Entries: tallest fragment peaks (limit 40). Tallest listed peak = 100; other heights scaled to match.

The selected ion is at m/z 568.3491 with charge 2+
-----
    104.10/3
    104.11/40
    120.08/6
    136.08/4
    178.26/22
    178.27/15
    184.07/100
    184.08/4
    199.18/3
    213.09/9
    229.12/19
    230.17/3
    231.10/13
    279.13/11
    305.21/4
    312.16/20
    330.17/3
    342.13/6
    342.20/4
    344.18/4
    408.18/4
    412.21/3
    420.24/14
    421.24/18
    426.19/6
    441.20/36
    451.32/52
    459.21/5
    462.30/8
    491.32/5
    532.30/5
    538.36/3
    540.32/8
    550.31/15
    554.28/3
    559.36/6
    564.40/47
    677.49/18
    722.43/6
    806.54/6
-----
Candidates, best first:
  (ac)-STLDLIK(tmtpro) 0.35
  (ac)-STLLDIK(tmtpro) 0.35
The order of two neighbouring residues is in doubt.
Measured neutral mass: 1134.684 Da
Identified fragments under the best match:
y1+: 451.32
y2+: 564.40
y3+: 677.49
b2+: 231.10
b3+: 344.18
b4+: 459.21
b2-H2O+: 213.09
b4-H2O+: 441.20
b5-H2O+: 554.28
internal TLD-H2O: 312.16
internal TLD: 330.17
internal LDL: 342.20
whole tag: 305.21

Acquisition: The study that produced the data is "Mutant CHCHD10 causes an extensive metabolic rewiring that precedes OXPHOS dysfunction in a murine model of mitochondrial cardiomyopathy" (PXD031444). The sample comes from Mus musculus. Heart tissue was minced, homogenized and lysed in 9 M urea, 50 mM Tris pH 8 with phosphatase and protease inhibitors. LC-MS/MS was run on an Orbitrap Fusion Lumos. Sample conditions: material: heart. The proteins underwent trypsin digestion. For these measurements the instrument was Orbitrap Fusion Lumos and fragmentation was done by HCD.